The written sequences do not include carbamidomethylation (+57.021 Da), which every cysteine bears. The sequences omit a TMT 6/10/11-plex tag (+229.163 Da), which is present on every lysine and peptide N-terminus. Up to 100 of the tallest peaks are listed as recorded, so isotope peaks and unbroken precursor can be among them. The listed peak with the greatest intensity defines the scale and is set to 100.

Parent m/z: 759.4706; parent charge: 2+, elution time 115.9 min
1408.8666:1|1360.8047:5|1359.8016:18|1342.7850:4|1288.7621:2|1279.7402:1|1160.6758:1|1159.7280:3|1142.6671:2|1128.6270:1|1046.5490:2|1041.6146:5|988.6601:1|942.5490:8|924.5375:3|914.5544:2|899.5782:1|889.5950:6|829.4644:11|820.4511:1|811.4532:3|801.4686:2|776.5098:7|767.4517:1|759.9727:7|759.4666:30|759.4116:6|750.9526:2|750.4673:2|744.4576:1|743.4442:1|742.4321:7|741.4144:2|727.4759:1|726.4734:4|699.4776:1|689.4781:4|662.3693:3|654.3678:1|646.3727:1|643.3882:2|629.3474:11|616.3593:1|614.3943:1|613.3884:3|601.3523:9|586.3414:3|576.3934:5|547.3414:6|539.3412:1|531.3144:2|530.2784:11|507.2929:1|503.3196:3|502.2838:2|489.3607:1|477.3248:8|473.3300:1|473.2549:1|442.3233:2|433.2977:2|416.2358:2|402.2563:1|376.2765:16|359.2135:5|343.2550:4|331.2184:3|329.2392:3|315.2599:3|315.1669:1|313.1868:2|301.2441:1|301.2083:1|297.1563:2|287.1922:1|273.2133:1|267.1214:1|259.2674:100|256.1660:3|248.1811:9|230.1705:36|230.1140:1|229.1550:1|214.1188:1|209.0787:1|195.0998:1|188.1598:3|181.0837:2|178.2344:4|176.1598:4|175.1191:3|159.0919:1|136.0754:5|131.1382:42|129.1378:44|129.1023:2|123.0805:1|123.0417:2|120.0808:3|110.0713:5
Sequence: EGNVLSLVTK
Certainty: very strong, 99%
Could also be: none
Modifications: only the fixed ones | Molecular formula: C62[13C]8H122N14[15N]2O20 | Precursor mass error: +2.4 ppm | Share of listed intensity explained: 53% | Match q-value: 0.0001 | Protein match: Probable ATP-dependent RNA helicase YfmL (yfmL, O34750) | Taxon: Bacillus subtilis | Order not shown by the fragments: none
Fragment ions:
129.1378 → reporter ion
131.1382 → reporter ion
230.1705 → intact tag
331.2184 → a1
359.2135 → b1
376.2765 → y1
416.2358 → b2
477.3248 → y2
502.2838 → a3
530.2784 → b3
576.3934 → y3
601.3523 → a4
629.3474 → b4
689.4781 → y4
742.4321 → b5
750.4673 → parent-H2O^2
750.9526 → parent-NH3^2
759.4666 → parent^2
759.9727 → parent^2 M+1
776.5098 → y5
801.4686 → a6
811.4532 → b6-H2O
829.4644 → b6
889.5950 → y6
914.5544 → a7
924.5375 → b7-H2O
942.5490 → b7
988.6601 → y7
1041.6146 → b8
1142.6671 → b9
1159.7280 → y9

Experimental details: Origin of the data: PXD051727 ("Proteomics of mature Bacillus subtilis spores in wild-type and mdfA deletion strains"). Species: Bacillus subtilis PY79. Recorded for this sample: strain: PY79; material: mature spores; extract: high pH reversed-phase peptide fraction; fraction: 5. Protein digestion was performed with trypsin. Spectra were acquired on Orbitrap Fusion.